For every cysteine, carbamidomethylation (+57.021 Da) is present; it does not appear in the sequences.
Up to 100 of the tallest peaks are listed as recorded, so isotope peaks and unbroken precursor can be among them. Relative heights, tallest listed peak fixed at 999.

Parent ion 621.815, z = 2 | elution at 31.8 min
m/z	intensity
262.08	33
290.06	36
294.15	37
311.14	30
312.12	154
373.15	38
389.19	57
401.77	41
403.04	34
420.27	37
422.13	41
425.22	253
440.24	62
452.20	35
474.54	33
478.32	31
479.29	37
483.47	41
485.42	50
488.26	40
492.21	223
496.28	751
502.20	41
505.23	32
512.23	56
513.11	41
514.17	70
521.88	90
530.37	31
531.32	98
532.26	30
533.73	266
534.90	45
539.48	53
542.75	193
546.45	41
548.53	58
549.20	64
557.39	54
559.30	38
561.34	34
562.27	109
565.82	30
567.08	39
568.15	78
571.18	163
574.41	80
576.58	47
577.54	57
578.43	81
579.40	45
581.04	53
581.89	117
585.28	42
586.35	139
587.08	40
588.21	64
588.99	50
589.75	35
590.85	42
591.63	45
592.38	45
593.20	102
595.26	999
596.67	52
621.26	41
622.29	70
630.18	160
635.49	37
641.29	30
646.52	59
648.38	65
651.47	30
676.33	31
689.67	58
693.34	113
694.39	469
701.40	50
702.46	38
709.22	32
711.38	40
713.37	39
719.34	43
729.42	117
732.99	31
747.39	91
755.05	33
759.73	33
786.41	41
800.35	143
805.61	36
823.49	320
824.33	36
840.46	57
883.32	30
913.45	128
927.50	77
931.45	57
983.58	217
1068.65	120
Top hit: TGTCEVVALHR, almost certain
Mods: only the fixed ones; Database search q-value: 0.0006; Stretches of unproven order: H10-R11
Peaks accounted for: y5 = 595.26; y4 = 496.28; y6 = 694.39; y7 = 823.49; y9-H2O 2+ = 533.73; y3 = 425.22; y8 2+ = 492.21; y8 = 983.58; y9 2+ = 542.75; y10 2+ = 571.18; b6-H2O = 630.18; y2 = 312.12; b8-H2O = 800.35; b9-H2O = 913.45; y10-H2O 2+ = 562.27; b7 = 747.39; b5 = 549.20; b9 = 931.45; y2-H2O = 294.15; y4-NH3 = 479.29; y7 iso1 = 824.33

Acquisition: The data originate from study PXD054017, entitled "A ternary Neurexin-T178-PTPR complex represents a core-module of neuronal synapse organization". Species in the dataset: Mus musculus and Rattus norvegicus. Protein digestion was performed with trypsin. MS/MS fragmentation: CID. The fragment scans are low resolution (about ±0.5 m/z).